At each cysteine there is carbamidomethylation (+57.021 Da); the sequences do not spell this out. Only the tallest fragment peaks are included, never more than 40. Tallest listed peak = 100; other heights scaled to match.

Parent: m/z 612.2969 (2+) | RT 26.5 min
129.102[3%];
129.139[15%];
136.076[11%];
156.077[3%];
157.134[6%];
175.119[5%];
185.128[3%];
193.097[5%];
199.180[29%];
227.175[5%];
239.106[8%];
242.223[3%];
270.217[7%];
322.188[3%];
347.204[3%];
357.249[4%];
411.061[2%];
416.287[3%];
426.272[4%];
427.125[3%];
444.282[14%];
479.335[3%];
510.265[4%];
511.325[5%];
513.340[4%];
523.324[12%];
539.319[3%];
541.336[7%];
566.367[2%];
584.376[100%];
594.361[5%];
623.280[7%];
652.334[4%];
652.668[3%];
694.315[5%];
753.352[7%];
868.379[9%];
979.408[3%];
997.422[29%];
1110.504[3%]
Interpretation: LIEDNEYTAR, probability 0.99
Modifications: none | Mass error: -3.0 ppm | Observed mass: 1222.579 Da
Fragment assignments: [(997.422, "y8"), (199.180, "a2"), (136.076, "imm. Y"), (868.379, "y7"), (753.352, "y6"), (227.175, "b2"), (175.119, "y1"), (510.265, "y4"), (1110.504, "y9"), (979.408, "y8-H2O"), (347.204, "y3")]

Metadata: Sample organism: Homo sapiens. Protease: trypsin. Instrument used: Q Exactive HF. Fragmentation used: HCD.